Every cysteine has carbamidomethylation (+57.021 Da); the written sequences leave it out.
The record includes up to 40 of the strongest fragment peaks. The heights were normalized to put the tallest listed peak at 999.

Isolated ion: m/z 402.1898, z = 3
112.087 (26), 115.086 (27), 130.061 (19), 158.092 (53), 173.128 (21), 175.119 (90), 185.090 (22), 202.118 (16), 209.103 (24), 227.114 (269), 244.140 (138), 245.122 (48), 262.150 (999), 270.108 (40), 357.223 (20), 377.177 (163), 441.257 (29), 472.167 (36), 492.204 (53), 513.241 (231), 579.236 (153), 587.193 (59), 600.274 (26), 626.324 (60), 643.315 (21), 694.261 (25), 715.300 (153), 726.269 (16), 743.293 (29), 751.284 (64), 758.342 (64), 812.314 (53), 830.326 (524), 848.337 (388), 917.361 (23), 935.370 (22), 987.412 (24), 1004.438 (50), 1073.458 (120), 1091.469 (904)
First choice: ISRPGDSDDSR
How sure: high
Mods: none
Error: -0.3 ppm
Share of listed intensity explained: 80%
Bond coverage: 10 of 10
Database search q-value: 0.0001
Order taken from the database: none
Fragment assignments: y2 = 262.150; y10 = 1091.469; y8-H2O = 830.326; y8 = 848.337; y3 = 377.177; y5 = 579.236; y2-H2O = 244.140; y10-H2O = 1073.458; y1 = 175.119; y7 = 751.284; b6 = 626.324; internal PGDSDD = 587.193; y4 = 492.204; y1-NH3 = 158.092; y9 = 1004.438; y2-NH3 = 245.122; internal PGD = 270.108; internal PGDSD = 472.167; R-NH3 immonium = 112.087; y6 = 694.261; y9-NH3 = 987.412; a2 = 173.128; b3 = 357.223

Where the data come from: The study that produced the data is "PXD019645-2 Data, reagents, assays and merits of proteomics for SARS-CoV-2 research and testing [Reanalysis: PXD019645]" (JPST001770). Protease: trypsin. The instrument was Orbitrap Fusion Lumos.